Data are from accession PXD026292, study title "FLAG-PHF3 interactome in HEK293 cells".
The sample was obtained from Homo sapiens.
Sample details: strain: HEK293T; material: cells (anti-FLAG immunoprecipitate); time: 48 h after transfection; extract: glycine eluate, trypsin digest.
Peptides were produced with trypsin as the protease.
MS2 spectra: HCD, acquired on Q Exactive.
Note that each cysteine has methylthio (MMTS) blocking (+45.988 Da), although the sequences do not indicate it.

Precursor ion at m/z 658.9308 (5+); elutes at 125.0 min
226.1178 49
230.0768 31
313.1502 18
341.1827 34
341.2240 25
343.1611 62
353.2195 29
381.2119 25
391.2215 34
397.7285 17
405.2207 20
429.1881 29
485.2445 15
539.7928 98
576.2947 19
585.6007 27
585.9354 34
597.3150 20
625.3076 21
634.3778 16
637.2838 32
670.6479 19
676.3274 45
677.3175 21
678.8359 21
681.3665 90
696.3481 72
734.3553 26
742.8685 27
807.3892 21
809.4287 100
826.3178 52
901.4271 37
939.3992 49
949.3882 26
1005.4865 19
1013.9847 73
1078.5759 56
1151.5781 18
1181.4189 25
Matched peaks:
- 226.1178: PQ internal
- 230.0768: ND internal
- 313.1502: PQS internal
- 341.2240: y3
- 343.1611: LND internal
- 391.2215: HRP internal
- 405.2207: b8^2+
- 429.1881: b4
- 539.7928: y9^2+
- 576.2947: b11^2+
- 597.3150: y10^2+
- 625.3076: b6
- 634.3778: y5
- 676.3274: y17^3+
- 678.8359: y11^2+
- 681.3665: b13^2+
- 696.3481: b7
- 734.3553: y12-NH3^2+
- 742.8685: y12^2+
- 807.3892: y13^2+
- 809.4287: b8
- 901.4271: y15^2+
- 1005.4865: y17-NH3^2+
- 1013.9847: y17^2+
- 1078.5759: y9
- 1151.5781: b11
Putative IDs:
#1 GYHAPVALLNDIPQSTEQYDPFAEHRPPK (prob. 99%)
Monoisotopic mass: 3289.6156 Da; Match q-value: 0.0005; Protein match: Splicing factor 3B subunit 1 (SF3B1, O75533); Species: Homo sapiens; Specificity: one end was not made by the enzyme; Residues whose order the peaks leave open: G1-A4, P5-V6, L9-D11, S15-T16, P21-E24, H25-R26, P27-K29